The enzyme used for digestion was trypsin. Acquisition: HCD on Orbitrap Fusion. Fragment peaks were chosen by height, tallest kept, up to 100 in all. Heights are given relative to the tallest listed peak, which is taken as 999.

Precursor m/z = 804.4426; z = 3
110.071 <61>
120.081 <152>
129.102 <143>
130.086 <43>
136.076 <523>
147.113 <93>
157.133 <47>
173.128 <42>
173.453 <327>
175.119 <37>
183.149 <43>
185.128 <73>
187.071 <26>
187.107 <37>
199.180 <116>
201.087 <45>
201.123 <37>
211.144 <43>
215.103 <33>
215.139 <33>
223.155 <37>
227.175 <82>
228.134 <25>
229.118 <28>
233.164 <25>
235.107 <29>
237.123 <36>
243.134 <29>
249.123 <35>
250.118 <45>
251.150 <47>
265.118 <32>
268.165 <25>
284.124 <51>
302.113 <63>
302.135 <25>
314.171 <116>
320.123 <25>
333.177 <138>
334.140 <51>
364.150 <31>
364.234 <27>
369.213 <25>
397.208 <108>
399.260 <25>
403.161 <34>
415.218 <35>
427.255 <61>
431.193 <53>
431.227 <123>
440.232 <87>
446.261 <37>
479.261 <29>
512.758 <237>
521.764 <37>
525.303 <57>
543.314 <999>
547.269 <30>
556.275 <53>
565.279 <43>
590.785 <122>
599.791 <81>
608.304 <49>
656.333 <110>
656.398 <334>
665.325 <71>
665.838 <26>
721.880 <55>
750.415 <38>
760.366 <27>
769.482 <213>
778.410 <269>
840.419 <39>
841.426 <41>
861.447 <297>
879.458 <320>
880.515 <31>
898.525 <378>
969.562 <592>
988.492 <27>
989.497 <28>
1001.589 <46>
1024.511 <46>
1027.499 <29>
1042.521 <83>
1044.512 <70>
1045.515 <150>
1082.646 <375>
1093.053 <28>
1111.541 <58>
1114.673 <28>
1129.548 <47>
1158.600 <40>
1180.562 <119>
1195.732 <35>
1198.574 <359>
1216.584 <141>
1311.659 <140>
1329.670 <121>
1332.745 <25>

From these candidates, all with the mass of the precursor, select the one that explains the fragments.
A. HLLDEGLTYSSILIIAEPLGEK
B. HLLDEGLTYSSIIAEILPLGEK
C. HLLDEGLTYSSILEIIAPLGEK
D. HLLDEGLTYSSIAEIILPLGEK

The answer is HLLDEGLTYSSIIAEILPLGEK, option B.

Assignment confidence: secure, 99%
Peaks accounted for: immonium H 110.071, y1-18 129.102, y1-17 130.086, immonium Y 136.076, y1 147.113, int(IA-28) 157.133, int(SI-28) 173.128, int(LP-28) 183.149, int(IA) 185.128, int(EG) 187.071, int(LL-28) 199.180, int(AE) 201.087, int(SI) 201.123, int(LP) 211.144, int(LT) 215.139, a2 223.155, int(LL) 227.175, int(LD) 229.118, int(TY-28) 237.123, int(EI) 243.134, b2 251.150, int(TY) 265.118, int(PLG) 268.165, int(IAE) 314.171, y3 333.177, b3 364.234, int(PLGE) 397.208, int(IIAE) 427.255, b8-18^2 431.227, b8^2 440.232, y4 446.261, b4 479.261, b9-18^2 512.758, b9^2 521.764, y5-18 525.303, y5 543.314, b10-18^2 556.275, b10^2 565.279, b11-18^2 599.791, b5 608.304, b12-18^2 656.333, y6 656.398, b6 665.325, b13^2 721.880, a7 750.415, y7 769.482, b7 778.410, b8-18 861.447, b8 879.458, y8-18 880.515, y8 898.525, y9 969.562, b9-18 1024.511, b9 1042.521, y10 1082.646, b10-18 1111.541, b10 1129.548, y11 1195.732, b11-18 1198.574, b11 1216.584, b12-18 1311.659, b12 1329.670